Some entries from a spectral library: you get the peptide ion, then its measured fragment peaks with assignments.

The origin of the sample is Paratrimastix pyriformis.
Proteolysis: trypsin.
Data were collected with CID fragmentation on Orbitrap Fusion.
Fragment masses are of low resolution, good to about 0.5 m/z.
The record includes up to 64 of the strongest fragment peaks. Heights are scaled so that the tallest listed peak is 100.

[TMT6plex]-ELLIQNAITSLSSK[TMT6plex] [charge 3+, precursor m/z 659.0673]
  375.33 2
  376.29 42 (y1)
  377.21 5 (y1 iso1)
  427.29 5
  445.22 1
  462.24 2
  463.29 38 (y2)
  464.43 3 (y2 iso1)
  470.90 4
  506.31 32 (b7²⁺)
  507.07 3
  514.23 9
  515.17 2
  532.32 4 (y3-H2O)
  536.32 3
  549.16 4
  550.44 69 (y3)
  562.87 38 (b8²⁺)
  585.28 2 (b3)
  592.11 1
  593.39 2
  604.46 6 (b9-H2O²⁺)
  605.87 3
  607.32 2
  613.41 28 (b9²⁺)
  614.42 2
  634.05 1
  635.04 2
  638.90 38
  640.30 2
  641.13 4
  645.32 3
  647.13 38
  647.89 23
  648.64 2
  684.47 2
  690.27 1
  695.48 2
  698.39 4 (b4)
  699.52 2 (b4 iso1)
  703.43 1
  704.46 100 (b11-H2O²⁺)
  705.99 3
  707.49 2
  713.53 24 (b11²⁺)
  719.89 2
  720.90 2
  732.36 2
  734.39 1
  742.89 2
  748.01 13 (b12-H2O²⁺)
  750.60 7 (y5)
  757.08 57 (b12²⁺)
  790.55 1
  791.59 45 (b13-H2O²⁺)
  800.39 12 (b13²⁺ or y13-H2O²⁺)
  826.54 2
  833.64 3 (y6-H2O)
  851.68 11 (y6)
  964.65 3 (y7)
  995.52 1
  1011.93 7
  1124.76 4 (b8)
  1294.88 2
Reliability: 99%

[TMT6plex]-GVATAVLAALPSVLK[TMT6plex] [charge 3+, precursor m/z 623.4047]
  266.19 2
  364.83 2
  376.30 17 (y1)
  377.48 3 (y1 iso1)
  386.80 22 (y5²⁺)
  387.50 2
  397.38 2
  421.43 7 (b7²⁺)
  443.36 3 (y6²⁺)
  456.01 1
  456.86 25 (b8²⁺)
  478.63 1
  488.75 6
  489.41 39 (y2)
  490.40 4 (y2 iso1)
  491.53 5
  492.34 93 (b9²⁺)
  493.62 2
  547.79 2
  548.89 100 (b10²⁺)
  550.47 1
  588.28 3
  597.29 2 (b11²⁺)
  614.58 2
  632.03 1
  675.37 3 (y4)
  680.75 2
  681.60 47 (b13-H2O²⁺)
  690.52 17 (b13²⁺)
  728.44 2 (b6)
  747.09 22 (b14²⁺)
  754.18 1
  754.79 2
  771.48 2
  772.51 79 (y5)
  773.67 9 (y5 iso1)
  774.80 1
  885.60 2 (y6)
  956.85 2
  983.74 5 (b9)
  1096.77 14 (b10)
  1097.69 4 (b10 iso1)
Reliability: 99%

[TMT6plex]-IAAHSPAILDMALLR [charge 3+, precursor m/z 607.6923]
  230.25 2
  297.85 2
  311.75 7 (b4²⁺)
  341.33 5
  355.26 19 (b5²⁺)
  369.19 2
  374.28 2
  395.01 3
  401.30 3 (y3)
  414.30 2 (b2)
  430.67 8 (b7-H2O²⁺ or b7-NH3²⁺)
  439.30 14 (b7²⁺)
  448.20 3
  472.46 5 (y4)
  473.26 2 (y4 iso1)
  481.61 9
  482.55 2
  485.35 11 (b3)
  486.89 6
  495.73 10 (b8²⁺)
  496.42 2
  500.30 2
  516.32 4
  538.24 2
  543.50 3
  550.30 2
  552.32 9 (b9²⁺)
  556.87 33 (y10²⁺)
  564.34 2
  566.89 4
  572.75 3
  594.35 2
  595.78 9
  598.11 2
  598.94 4
  600.44 9 (y11²⁺)
  601.70 100 (prec-H2O³⁺)
  603.30 8 (y5)
  622.35 8 (b4)
  630.62 2
  675.28 3
  676.34 4
  679.32 2
  687.03 2
  701.61 2
  708.65 2
  709.51 23 (b5)
  710.98 4 (b12²⁺)
  718.46 13 (y6)
  743.66 3
  747.27 3
  747.98 2
  767.59 4 (b13²⁺)
  771.12 2
  831.44 16 (y7)
  832.47 3 (y7 iso1)
  835.80 2
  944.58 7 (y8)
  960.36 2
  961.37 2
  1015.67 3 (y9)
  1058.81 2
  1112.77 12 (y10)
  1113.82 2 (y10 iso1)
Reliability: 99%

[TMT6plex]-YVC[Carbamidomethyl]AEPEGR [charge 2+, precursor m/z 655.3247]
  215.28 2 (y2-NH3)
  227.21 1
  230.18 9
  232.24 24 (y2)
  284.24 2
  301.22 2
  361.34 1
  365.23 7 (a1)
  393.31 18 (b1)
  398.23 2
  423.32 3
  440.13 2
  441.20 9 (y4-NH3)
  442.08 1 (y4-NH3 iso1)
  458.23 67 (y4)
  459.23 3
  464.39 2 (a2)
  492.31 14 (b2)
  493.29 1 (b2 iso1)
  561.15 4
  574.53 2
  576.04 1
  587.34 3 (y5)
  588.80 1
  591.28 1
  608.67 3
  609.71 7
  617.25 1
  622.57 2
  623.36 3
  624.15 2
  624.91 2
  632.32 2
  634.28 5 (b3-H2O)
  635.99 3
  637.31 4
  639.26 3
  640.20 1
  646.45 18 (prec-H2O²⁺)
  723.28 12 (b4)
  747.46 1
  801.29 1
  818.33 15 (y7)
  824.40 9 (a5)
  851.45 3
  852.41 100 (b5)
  853.55 7 (b5 iso1)
  854.57 1
  880.71 1
  905.20 1
  917.50 22 (y8)
  919.11 2
  1050.55 3 (a7)
  1078.61 35 (b7)
  1079.77 2 (b7 iso1)
  1080.52 8
  1081.49 1
  1135.58 5 (b8)
  1137.59 1
  1151.52 13
  1152.54 14
  1153.53 7
  1154.55 6
  1155.73 11
Reliability: 99%